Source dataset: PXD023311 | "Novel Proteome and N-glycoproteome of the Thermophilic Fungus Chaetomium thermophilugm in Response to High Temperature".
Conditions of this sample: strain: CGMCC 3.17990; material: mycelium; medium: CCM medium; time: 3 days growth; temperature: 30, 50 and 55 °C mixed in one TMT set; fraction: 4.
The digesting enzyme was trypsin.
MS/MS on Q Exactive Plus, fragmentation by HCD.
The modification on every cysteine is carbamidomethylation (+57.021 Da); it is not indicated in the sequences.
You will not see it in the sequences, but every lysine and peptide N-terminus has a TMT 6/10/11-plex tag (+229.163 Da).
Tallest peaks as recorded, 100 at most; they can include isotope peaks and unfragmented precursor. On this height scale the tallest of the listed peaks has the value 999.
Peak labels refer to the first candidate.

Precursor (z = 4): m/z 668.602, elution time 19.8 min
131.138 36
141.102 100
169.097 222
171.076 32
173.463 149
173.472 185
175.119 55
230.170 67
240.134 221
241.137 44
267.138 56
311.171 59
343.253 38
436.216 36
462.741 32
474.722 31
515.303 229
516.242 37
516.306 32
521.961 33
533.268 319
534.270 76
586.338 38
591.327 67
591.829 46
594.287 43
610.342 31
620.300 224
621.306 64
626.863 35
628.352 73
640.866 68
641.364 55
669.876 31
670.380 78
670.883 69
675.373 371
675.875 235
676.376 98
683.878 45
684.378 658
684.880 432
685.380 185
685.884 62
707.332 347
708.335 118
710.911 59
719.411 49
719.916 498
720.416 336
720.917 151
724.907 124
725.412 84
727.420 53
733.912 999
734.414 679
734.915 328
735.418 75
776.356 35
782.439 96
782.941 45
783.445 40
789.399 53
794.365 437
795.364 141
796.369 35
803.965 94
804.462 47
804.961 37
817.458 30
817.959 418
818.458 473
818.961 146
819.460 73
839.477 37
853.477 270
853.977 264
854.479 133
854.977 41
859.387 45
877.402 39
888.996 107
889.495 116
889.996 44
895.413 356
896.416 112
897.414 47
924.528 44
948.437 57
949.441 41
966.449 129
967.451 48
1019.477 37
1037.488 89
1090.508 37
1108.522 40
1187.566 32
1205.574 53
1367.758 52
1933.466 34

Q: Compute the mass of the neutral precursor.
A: A neutral mass of 2670.379 Da follows from (m/z − 1.00728) × 4.

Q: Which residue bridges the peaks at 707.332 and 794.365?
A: The observed gap, 87.033, agrees with the residue mass of serine (S), 87.032.

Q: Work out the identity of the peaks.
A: y_1+ (175.12), y_4+ (436.22), y_5+ (533.27), y_5++ (267.14), y_6+ (620.30), y_7+ (707.33), y_8+ (794.37), y_9+ (895.41), y_10+ (966.45), y_11+ (1037.49), y_12+ (1108.52), y_13+ (1205.57), y_17++ (789.40), b_1+ (343.25), b_3+ (515.30), b_4+ (586.34), b_10++ (591.33), b_11++ (640.87), b_12+ (1367.76), b_12++ (684.38), b_13++ (733.91), b_14++ (782.44), b_15++ (817.96), b_16++ (853.48), b_17++ (889.00), y_5-NH3+ (516.24), y_8-H2O+ (776.36), y_9-H2O+ (877.40), y_10-H2O+ (948.44), y_10-H2O++ (474.72), y_11-H2O+ (1019.48), y_12-H2O+ (1090.51), y_13-H2O+ (1187.57), y_13-H2O++ (594.29), b_12-H2O++ (675.37), b_13-H2O++ (724.91), internal-AP-CO (141.10), internal-AP (169.10), internal-APA (240.13), internal-PAAA (311.17), cleaved tag (230.17), tag reporter (131.14), internal-APA isotope (241.14), b_3+ isotope (516.31), y_5+ isotope (534.27), b_10++ isotope (591.83), y_6+ isotope (621.31), b_11++ isotope (641.36), b_12-H2O++ isotope (675.88), b_12-H2O++ 2nd isotope (676.38), b_12++ isotope (684.88), b_12++ 2nd isotope (685.38), b_12++ 3rd isotope (685.88), y_7+ isotope (708.34), b_13-H2O++ isotope (725.41), b_13++ isotope (734.41), b_13++ 2nd isotope (734.92), b_13++ 3rd isotope (735.42), b_14++ isotope (782.94), b_14++ 2nd isotope (783.45), y_8+ isotope (795.36), y_8+ 2nd isotope (796.37), b_15++ isotope (818.46), b_15++ 2nd isotope (818.96), b_15++ 3rd isotope (819.46), b_16++ isotope (853.98), b_16++ 2nd isotope (854.48), b_16++ 3rd isotope (854.98), b_17++ isotope (889.50), b_17++ 2nd isotope (890.00), y_9+ isotope (896.42), y_9+ 2nd isotope (897.41), y_10-H2O+ isotope (949.44), y_10+ isotope (967.45)

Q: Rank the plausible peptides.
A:
1. LGDAPARPSSVSVPAAATSSSPSSSR, confident

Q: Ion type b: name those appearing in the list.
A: b1, b3, b4, b10, b11, b12, b13, b14, b15, b16 and b17.

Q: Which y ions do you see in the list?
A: y1, y4, y5, y6, y7, y8, y9, y10, y11, y12, y13 and y17.

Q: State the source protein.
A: Uncharacterized protein (CTHT_0009570, G0S0C9, Chaetomium thermophilum), residues 19 to 44.